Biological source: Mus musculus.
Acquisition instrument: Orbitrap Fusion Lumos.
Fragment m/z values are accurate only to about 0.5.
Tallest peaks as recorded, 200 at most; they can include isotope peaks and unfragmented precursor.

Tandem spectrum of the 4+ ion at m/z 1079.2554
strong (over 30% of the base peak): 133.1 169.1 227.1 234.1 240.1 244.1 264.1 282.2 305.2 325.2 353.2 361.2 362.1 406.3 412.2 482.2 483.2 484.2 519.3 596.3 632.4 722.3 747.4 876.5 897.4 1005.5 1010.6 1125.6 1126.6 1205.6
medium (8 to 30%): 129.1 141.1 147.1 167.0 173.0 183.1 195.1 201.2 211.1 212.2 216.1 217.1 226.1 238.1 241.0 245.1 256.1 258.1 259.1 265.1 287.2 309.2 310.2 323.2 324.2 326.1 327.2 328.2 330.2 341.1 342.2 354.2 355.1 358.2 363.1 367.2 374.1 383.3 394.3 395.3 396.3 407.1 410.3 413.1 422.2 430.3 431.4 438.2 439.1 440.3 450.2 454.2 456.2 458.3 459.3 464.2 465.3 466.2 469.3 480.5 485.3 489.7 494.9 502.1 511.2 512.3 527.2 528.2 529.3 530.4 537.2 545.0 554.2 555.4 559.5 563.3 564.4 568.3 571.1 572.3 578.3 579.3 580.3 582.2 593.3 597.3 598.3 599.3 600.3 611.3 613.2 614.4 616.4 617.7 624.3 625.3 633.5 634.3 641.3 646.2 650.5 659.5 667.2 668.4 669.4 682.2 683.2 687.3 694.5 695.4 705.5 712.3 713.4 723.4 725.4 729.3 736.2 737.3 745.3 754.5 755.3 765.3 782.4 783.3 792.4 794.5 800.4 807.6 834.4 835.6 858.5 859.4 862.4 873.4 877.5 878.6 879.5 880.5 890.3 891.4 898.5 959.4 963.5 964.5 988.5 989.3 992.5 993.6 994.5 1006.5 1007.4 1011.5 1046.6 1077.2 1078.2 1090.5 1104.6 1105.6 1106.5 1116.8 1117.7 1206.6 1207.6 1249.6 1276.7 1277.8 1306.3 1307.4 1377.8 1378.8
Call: DQPAALPLAAEETANLPPS[+79.9663]PPPS[+79.9663]PASEQTATVEEDLLTASK
Chance of being right: 0.35
Other possibilities: DQPAALPLAAEETANLPPSPPPS[+79.9663]PAS[+79.9663]EQTATVEEDLLTASK, probability 0.15; DQPAALPLAAEETANLPPSPPPS[+79.9663]PASEQT[+79.9663]ATVEEDLLTASK, probability 0.10; DQPAALPLAAEETANLPPS[+79.9663]PPPSPAS[+79.9663]EQTATVEEDLLTASK, probability 0.10; anything else, probability 0.30
Fragment annotation under the best match:
| m/z | ion |
|---|---|
| 129.1 | y1-H2O |
| 147.1 | y1 |
| 216.1 | a2 or y2-H2O |
| 226.1 | b2-H2O |
| 234.1 | y2 |
| 244.1 | b2 |
| 305.2 | y3 |
| 341.1 | b3 |
| 406.3 | y4 |
| 407.1 | y4 isotope |
| 412.2 | b4 |
| 483.2 | b5 |
| 519.3 | y5 |
| 578.3 | b6-H2O |
| 579.3 | b6-NH3 |
| 596.3 | b6 |
| 597.3 | b6 isotope |
| 614.4 | y6-H2O |
| 632.4 | y6 |
| 633.5 | y6 isotope |
| 747.4 | y7 |
| 858.5 | y8-H2O |
| 876.5 | y8 |
| 1005.5 | y9 |
| 1006.5 | y9 isotope |
| 1104.6 | y10 |
| 1105.6 | y10 isotope |
| 1205.6 | y11 |
| 1276.7 | y12 |
| 1277.8 | y12 isotope |
| 1377.8 | y13 |